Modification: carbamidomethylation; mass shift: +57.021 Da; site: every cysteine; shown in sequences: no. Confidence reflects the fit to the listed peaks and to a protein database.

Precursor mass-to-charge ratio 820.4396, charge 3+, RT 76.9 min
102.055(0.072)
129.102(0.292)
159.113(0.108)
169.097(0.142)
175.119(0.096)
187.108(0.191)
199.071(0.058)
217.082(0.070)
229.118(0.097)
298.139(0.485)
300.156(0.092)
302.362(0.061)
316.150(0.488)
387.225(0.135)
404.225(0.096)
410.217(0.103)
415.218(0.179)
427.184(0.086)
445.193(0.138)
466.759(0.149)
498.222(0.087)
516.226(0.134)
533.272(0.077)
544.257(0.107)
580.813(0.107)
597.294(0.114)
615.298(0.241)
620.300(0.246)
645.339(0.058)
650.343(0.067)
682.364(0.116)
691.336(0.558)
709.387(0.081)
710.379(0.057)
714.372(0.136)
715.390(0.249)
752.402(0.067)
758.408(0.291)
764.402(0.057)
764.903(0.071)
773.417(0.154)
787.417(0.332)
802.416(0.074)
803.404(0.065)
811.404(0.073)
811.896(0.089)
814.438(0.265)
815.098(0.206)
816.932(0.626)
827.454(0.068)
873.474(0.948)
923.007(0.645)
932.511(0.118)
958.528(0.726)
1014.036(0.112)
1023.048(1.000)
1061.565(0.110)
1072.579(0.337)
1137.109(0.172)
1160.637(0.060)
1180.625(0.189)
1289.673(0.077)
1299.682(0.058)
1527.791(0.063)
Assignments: 175.119: y1 +R; 404.225: y3 +TQ; 533.272: y4 +E; 620.300: y5 +S; 691.336: y6 +A; 410.217: y7^2 +K; 932.511: y8 +L; 466.759: y8^2; 1061.565: y9 +E; 1160.637: y10 +V; 580.813: y10^2; 1289.673: y11 +E; 645.339: y11^2; 709.387: y12^2 +K; 773.417: y13^2 +Q; 816.932: y14^2 +S; 873.474: y15^2 +L; 923.007: y16^2 +V; 958.528: y17^2 +A; 1023.048: y18^2 +E; 1072.579: y19^2 +V; 715.390: y19^3; 1137.109: y20^2 +E; 758.408: y20^3; 1180.625: y21^2 +S; 787.417: y21^3; 187.108: b2 +VS; 316.150: b3 +E; 415.218: b4 +V; 544.257: b5 +E; 615.298: b6 +A; 714.372: b7 +V; 827.454: b8 +L; 1299.682: b12; 650.343: b12^2; 1527.791: b14 +VE; 764.402: b14^2; 802.416: y7-NH3; 764.903: y13-NH3^2; 1014.036: y18-H2O^2; 169.097: b2-H2O; 298.139: b3-H2O; 597.294: b6-H2O; 159.113: a2; 387.225: a4; 814.438: parent-H2O^3; 199.071: int SE-H2O; 217.082: int SE; 229.118: int EV; 300.156: int VEA; 445.193: int SEVE; 102.055: imm E
Call: VSEVEAVLSQKEVELKASETQR (prob. 99%)
Theoretical neutral mass: 2458.2915 Da
Matched intensity: 89%
Backbone bonds with an ion: 20 of 21
Protein's organism: Homo sapiens

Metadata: The origin of the sample is Homo sapiens. Proteins were proteolysed with trypsin. MS2 fragmentation method: HCD.